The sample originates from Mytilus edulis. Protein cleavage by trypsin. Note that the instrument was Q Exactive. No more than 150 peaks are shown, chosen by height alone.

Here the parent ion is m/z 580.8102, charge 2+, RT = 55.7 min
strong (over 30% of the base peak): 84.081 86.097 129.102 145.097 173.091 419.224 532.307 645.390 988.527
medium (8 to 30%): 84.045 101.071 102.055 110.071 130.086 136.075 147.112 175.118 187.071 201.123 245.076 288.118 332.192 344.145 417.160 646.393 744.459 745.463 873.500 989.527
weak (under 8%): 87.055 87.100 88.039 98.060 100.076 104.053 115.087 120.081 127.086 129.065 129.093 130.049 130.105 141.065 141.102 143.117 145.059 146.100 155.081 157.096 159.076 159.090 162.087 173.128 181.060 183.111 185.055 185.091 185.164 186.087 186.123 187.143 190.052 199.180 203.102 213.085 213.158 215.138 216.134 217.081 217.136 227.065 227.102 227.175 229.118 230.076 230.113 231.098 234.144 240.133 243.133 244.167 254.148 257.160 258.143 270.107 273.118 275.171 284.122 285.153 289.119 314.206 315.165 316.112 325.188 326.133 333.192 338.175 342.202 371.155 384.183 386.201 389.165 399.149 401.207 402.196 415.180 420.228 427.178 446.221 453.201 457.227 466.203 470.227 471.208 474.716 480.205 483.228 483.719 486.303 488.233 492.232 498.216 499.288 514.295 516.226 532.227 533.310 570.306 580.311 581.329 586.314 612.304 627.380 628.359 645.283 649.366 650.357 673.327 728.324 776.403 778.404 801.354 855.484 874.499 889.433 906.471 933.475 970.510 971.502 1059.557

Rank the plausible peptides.
TADEVLLSGQK
Confidence: 0.99
Alternatives: none

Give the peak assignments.
145.097 = a2, 645.390 = y6, 988.527 = y9, 173.091 = b2, 86.097 = immonium L/I, 419.224 = y4, 129.102 = y1-H2O, 532.307 = y5, 84.081 = immonium K-NH3, 245.076 = int(DE), 744.459 = y7, 288.118 = b3, 989.527 = y9 isotope, 101.071 = immonium Q, 147.112 = y1, 332.192 = y3, 84.045 = immonium E-H2O, 344.145 = int(DEV), 873.500 = y8, 646.393 = y6 isotope, 130.086 = y1-NH3, 745.463 = y7 isotope, 417.160 = b4, 201.123 = int(LS), 187.071 = int(AD), 102.055 = immonium E, 258.143 = y2-NH3, 217.081 = int(DE-CO), 275.171 = y2, 533.310 = y5 isotope, 457.227 = int(DEVL), 229.118 = int(EV), 159.076 = int(AD-CO), 874.499 = y8 isotope, 316.112 = int(ADE), 399.149 = b4-H2O, 420.228 = y4 isotope, 88.039 = immonium D, 1059.557 = y10, 273.118 = int(SGQ), 498.216 = b5-H2O, 386.201 = int(LSGQ), 402.196 = y4-NH3, 146.100 = a2 isotope, 516.226 = b5, 855.484 = y8-H2O, 270.107 = b3-H2O, 970.510 = y9-H2O, 173.128 = int(LS-CO), 257.160 = y2-H2O, 389.165 = a4, 199.180 = int(LL-CO), 183.111 = int(LS-H2O), 628.359 = y6-NH3, 213.158 = int(VL), 227.175 = int(LL), 186.087 = int(GQ), 415.180 = int(ADEV), 315.165 = y3-NH3, 155.081 = b2-H2O, 87.100 = immonium L/I isotope, 514.295 = y5-H2O, 130.105 = y1-H2O isotope, 145.059 = int(SG), 289.119 = b3 isotope, 326.133 = int(DEV-H2O), 333.192 = y3 isotope, 488.233 = a5, 342.202 = int(EVL), 227.065 = int(DE-H2O), 185.164 = int(VL-CO), 627.380 = y6-H2O, 314.206 = int(LLS)